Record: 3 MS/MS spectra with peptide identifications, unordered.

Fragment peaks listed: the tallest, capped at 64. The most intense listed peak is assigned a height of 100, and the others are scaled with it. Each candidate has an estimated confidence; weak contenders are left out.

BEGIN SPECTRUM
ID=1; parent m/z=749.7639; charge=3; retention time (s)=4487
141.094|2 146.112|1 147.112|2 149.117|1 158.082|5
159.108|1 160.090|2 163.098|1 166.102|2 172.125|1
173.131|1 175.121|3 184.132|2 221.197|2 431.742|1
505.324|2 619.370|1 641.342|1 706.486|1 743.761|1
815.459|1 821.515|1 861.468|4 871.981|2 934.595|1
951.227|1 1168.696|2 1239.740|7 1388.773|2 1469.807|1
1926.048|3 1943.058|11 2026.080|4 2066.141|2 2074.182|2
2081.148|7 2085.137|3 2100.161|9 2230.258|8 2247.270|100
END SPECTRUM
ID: (itraq8)-SLNNQFASFIDK(itraq8)VR
Confidence in the match: 0.90
Close rivals: none close
PTMs: an iTRAQ 8-plex tag on the N-terminus and an iTRAQ 8-plex tag on K12 | Order not fixed by the main ion series: S1-L2, N4-Q5, S8-F9, K12-V13
Fragment annotation:
2247.27	p
1239.74	y8
861.47	b5
175.12	y1
505.32	b2
1168.70	y7
871.98	y12^2
706.49	y3
821.52	y4
619.37	b3
934.60	y5
743.76	p-H2O^3

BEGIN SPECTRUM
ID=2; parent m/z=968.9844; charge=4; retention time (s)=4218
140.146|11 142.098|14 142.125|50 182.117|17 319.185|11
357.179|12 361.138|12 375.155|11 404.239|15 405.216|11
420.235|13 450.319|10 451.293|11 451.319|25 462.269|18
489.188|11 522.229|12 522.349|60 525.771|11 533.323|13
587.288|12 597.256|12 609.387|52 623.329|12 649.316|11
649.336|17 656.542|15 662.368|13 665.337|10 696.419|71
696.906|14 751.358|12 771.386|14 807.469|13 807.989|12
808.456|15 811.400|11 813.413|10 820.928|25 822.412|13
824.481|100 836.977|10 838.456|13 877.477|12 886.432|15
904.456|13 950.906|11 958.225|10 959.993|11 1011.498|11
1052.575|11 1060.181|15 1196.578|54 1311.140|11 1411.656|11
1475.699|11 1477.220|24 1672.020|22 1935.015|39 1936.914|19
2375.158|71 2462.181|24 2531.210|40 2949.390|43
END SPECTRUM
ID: (itraq8)-DIENQYETQITQIEHEVSSSGQEVQSSAK(itraq8)
Confidence in the match: 0.99
Close rivals: none close
PTMs: an iTRAQ 8-plex tag on the N-terminus and an iTRAQ 8-plex tag on K29 | Order not fixed by the main ion series: N4-Q5, Y6-E7, T8-V17, S19-Q22
Fragment annotation:
824.48	y5
2375.16	b17
696.42	y4
522.35	y2
1196.58	b7
609.39	y3
2531.21	b19-H2O
451.32	y1
2462.18	b18
462.27	y6^2
904.46	b5
533.32	b2
662.37	b3
420.24	b1
357.18	IEN internal
1052.58	y7
1475.70	b23^2

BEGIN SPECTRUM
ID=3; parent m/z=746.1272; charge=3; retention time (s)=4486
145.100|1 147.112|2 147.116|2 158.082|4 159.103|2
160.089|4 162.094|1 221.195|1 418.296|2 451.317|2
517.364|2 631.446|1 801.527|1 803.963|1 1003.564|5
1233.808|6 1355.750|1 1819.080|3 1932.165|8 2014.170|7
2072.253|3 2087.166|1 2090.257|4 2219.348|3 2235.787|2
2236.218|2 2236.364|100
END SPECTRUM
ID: (itraq8)-LVINGK(itraq8)PITIFQER
Confidence in the match: 0.90
Close rivals: none close
PTMs: an iTRAQ 8-plex tag on the N-terminus and an iTRAQ 8-plex tag on K6 | Order not fixed by the main ion series: N4-G5, P7-R14
Fragment annotation:
2236.36	p
1233.81	b6
1003.56	y8
1819.08	y13
517.36	b2
418.30	b1
803.96	y11^2
801.53	b5

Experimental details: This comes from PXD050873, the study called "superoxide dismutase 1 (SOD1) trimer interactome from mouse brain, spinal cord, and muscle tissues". The biological material was derived from Mus musculus. enzyme=trypsin. Run on 5800 TOF/TOF.